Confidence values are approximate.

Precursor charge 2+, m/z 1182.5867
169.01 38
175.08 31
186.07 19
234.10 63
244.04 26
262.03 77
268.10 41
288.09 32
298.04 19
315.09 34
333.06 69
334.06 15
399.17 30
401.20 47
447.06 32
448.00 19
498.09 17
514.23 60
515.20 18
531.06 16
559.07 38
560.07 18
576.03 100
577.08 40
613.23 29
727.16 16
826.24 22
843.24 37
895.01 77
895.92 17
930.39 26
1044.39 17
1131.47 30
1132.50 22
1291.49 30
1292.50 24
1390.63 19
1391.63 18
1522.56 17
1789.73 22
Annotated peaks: y1 +R (175.08); y2 +L (288.09); y3 +L (401.20); y4 +L (514.23); y5 +V (613.23); y8 +STE (930.39); y9 +N (1044.39); y10 +S (1131.47); y11 +C[Carbamidomethyl] (1291.49); y12 +V (1390.63); y16(2+) (895.01); b2 +NF (262.03); b3 +A (333.06); b4 +N (447.06); b5 +E (576.03); b8 +PAV (843.24); b2-H2O (244.04); b3-H2O (315.09); b5-NH3 (559.07); b7-NH3 (727.16); b8-NH3 (826.24); a2 (234.10); y4 13C (515.20); b5-NH3 13C (560.07); b5 13C (577.08); y10 13C (1132.50); y11 13C (1292.50); y12 13C (1391.63)
Possible peptides:
1. NFANEPAVMVC[Carbamidomethyl]SNSTEVLLLR	99%
Mods: carbamidomethylation on C11
Elemental formula: C101H166N28O33S2
Precursor error: -1.1 ppm
Precursor neutral mass: 2363.159 Da

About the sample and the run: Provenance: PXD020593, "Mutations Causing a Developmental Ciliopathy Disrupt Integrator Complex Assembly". Species in the dataset: Drosophila melanogaster and Homo sapiens. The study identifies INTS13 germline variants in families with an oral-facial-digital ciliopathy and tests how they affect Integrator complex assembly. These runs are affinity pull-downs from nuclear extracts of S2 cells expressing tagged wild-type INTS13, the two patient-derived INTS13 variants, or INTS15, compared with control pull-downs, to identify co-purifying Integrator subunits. Recorded for this sample: strain: S2. The digest was prepared with trypsin. These spectra were measured on Orbitrap Fusion. The fragment scans are low resolution (about ±0.5 m/z).